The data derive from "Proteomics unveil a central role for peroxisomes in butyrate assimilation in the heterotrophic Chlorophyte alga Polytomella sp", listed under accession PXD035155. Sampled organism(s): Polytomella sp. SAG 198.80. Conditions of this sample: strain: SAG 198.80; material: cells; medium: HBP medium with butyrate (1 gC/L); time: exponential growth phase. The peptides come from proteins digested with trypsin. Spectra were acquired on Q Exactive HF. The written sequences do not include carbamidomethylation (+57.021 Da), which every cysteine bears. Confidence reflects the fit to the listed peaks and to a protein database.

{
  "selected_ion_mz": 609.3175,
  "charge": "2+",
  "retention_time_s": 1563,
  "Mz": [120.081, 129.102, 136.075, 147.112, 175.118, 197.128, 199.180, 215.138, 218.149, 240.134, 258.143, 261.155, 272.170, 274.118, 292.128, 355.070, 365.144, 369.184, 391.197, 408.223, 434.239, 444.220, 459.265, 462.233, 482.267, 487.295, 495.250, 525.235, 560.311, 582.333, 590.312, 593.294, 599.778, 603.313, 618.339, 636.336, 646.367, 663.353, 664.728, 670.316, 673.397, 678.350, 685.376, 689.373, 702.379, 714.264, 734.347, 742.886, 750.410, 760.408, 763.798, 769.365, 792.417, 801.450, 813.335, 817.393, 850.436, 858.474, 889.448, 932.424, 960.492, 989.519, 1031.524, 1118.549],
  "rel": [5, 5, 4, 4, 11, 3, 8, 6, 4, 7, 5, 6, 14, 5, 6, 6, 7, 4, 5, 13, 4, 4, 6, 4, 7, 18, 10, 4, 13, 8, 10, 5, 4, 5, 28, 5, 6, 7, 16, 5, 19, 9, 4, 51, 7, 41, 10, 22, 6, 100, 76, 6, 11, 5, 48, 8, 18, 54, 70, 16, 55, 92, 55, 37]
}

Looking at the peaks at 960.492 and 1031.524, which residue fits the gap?
A residue mass of 71.037, that of alanine (A), matches the observed gap of 71.032.

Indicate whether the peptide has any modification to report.
None.

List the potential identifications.
VSAAEAAMGAALR
How sure: 99%
Other candidates: none

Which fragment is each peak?
175.118	y1
487.295	y5
618.339	y6
689.373	y7
760.408	y8
889.448	y9
960.492	y10
1031.524	y11
1118.549	y12
258.143	b3
240.134	b3-H2O
274.118	internal AAM

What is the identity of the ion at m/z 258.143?
That peak, m/z 258.143, is b3: the first 3 residues (VSA), charge 1+.

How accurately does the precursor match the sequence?
That is an error of -2.4 ppm, since the calculated m/z is 609.3190.